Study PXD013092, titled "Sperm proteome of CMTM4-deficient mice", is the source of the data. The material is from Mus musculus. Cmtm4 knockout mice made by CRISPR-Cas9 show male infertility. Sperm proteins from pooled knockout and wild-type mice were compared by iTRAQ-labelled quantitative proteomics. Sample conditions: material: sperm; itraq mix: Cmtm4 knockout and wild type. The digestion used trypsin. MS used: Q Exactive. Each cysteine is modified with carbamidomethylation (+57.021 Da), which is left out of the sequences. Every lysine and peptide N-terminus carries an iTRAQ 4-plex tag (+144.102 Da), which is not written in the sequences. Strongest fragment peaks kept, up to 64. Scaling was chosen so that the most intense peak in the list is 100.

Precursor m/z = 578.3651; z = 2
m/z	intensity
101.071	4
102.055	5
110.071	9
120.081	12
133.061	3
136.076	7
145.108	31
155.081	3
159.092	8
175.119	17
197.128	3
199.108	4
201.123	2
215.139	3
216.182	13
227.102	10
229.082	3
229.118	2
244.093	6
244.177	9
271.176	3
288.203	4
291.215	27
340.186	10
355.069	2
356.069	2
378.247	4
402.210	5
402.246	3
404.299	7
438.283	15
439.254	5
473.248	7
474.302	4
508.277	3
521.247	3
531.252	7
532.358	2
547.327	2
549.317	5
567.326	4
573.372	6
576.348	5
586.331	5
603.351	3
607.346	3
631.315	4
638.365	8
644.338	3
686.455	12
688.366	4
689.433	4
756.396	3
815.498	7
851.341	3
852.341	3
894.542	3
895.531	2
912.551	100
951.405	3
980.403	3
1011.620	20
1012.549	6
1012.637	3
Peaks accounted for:
- 175.12: y1 +R
- 288.20: y2 +L
- 474.30: y4 +SV
- 573.37: y5 +V
- 686.46: y6 +I
- 815.50: y7 +E
- 912.55: y8 +P
- 244.18: b1 +V
- 271.18: y2-17
- 894.54: y8-18
- 895.53: y8-17
- 216.18: a1
- 340.19: int(PEI)
- 439.25: int(PEIV)
- 102.06: E immonium
- 145.11: cleaved tag
Best hit: VPEIVSVLR
ID confidence: 0.99
Mods: only the fixed ones; Molecular formula: C50[13C]3H94N13[15N]O14; Calculated mass: 1154.7145 Da; Error: +1.0 ppm; Explained intensity: 47%; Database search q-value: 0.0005; Protein match: Maestro heat-like repeat-containing protein family member 1 (Mroh1, E0CZ22); Species: Mus musculus; Measured neutral mass: 1154.716 Da